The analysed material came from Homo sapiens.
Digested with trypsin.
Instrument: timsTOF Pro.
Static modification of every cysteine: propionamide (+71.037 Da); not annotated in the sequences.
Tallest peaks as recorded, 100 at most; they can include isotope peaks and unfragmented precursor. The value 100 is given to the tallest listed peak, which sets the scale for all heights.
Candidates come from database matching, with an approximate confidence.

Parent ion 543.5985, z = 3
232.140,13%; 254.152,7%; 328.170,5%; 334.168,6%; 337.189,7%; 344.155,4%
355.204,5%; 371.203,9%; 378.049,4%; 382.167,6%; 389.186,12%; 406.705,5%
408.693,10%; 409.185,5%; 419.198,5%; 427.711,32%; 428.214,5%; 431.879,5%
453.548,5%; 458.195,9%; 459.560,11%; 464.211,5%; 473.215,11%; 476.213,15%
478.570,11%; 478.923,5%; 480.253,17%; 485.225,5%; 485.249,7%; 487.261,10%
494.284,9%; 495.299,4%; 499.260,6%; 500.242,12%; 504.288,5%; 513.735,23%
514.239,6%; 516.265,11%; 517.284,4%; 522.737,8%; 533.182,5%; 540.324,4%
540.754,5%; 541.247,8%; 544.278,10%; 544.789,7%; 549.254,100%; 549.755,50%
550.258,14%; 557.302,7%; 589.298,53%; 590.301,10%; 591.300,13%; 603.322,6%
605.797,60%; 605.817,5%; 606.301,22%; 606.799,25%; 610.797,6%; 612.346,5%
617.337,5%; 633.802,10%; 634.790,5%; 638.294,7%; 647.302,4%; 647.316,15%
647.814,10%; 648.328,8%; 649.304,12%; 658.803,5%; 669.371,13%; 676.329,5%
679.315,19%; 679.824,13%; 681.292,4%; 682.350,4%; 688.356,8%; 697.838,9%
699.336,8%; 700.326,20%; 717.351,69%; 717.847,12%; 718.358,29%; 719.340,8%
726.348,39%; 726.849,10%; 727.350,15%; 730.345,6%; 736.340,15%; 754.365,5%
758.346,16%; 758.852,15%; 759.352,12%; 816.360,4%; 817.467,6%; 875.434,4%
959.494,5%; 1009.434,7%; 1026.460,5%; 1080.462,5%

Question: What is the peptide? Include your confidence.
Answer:
- LGTM(+15.99)IAGDTSGDYRR (secure, 99%)

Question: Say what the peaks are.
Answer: 254.152 [b3-H2O]; 389.186 [int(M(+15.99)IAG)]; 419.198 [b4]; 427.711 [y7(2+)]; 428.214 [y7(2+) 13C]; 485.225 [y8(2+)]; 494.284 [y3]; 513.735 [y9(2+)]; 514.239 [y9(2+) 13C]; 549.254 [y10(2+)]; 549.755 [y10(2+) 13C]; 550.258 [y10(2+) 13C2]; 591.300 [y4-H2O]; 603.322 [b6]; 605.797 [y11(2+)]; 606.301 [y11(2+) 13C]; 606.799 [y11(2+) 13C2]; 647.316 [y12-CH4SO(2+)]; 647.814 [y12-CH4SO(2+) 13C]; 648.328 [y5-H2O]; 649.304 [y5-NH3]; 679.315 [y12(2+)]; 726.348 [y14-CH4SO(2+)]; 726.849 [y14-CH4SO(2+) 13C]; 727.350 [y14-CH4SO(2+) 13C2]; 736.340 [y6-NH3]; 758.346 [y14(2+)]; 758.852 [y14(2+) 13C]; 759.352 [y14(2+) 13C2]; 1009.434 [y9-NH3]; 1026.460 [y9]

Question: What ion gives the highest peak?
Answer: m/z 549.254, ion y10(2+), the last 10 residues (AGDTSGDYRR), charge 2+.